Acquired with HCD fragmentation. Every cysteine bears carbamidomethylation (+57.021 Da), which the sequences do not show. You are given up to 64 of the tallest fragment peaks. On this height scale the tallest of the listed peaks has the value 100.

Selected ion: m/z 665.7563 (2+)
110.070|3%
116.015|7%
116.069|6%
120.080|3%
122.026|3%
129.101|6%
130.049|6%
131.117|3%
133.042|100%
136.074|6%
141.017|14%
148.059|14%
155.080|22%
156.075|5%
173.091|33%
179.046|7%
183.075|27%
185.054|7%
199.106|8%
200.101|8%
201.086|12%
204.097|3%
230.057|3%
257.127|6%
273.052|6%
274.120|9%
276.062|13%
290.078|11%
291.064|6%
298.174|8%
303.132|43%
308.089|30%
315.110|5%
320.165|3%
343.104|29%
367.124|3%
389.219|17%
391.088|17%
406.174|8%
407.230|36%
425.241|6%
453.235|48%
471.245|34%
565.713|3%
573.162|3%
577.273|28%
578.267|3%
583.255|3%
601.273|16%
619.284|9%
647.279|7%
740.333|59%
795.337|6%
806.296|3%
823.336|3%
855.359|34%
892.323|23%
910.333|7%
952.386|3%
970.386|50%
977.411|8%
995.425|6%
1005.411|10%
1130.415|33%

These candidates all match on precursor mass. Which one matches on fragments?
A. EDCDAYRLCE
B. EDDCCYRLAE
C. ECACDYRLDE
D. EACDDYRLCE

D
Matched b and y ions by option: 5 for A, 1 for B, 3 for C and 10 for D.

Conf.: secure
Explained peaks: 130.049 = y(1)-18; 133.042 = imm C(cam); 136.074 = imm Y; 148.059 = y(1); 173.091 = a(2); 183.075 = b(2)-18; 201.086 = b(2); 274.120 = int. LC; 276.062 = int. CD; 290.078 = y(2)-18; 308.089 = y(2); 343.104 = b(3)-18; 391.088 = int. CDD; 565.713 = y(8)^2+; 573.162 = b(5)-18; 577.273 = y(4); 740.333 = y(5); 855.359 = y(6); 892.323 = b(7)-18; 910.333 = b(7); 952.386 = y(7)-18; 970.386 = y(7); 1005.411 = b(8)-18; 1130.415 = y(8)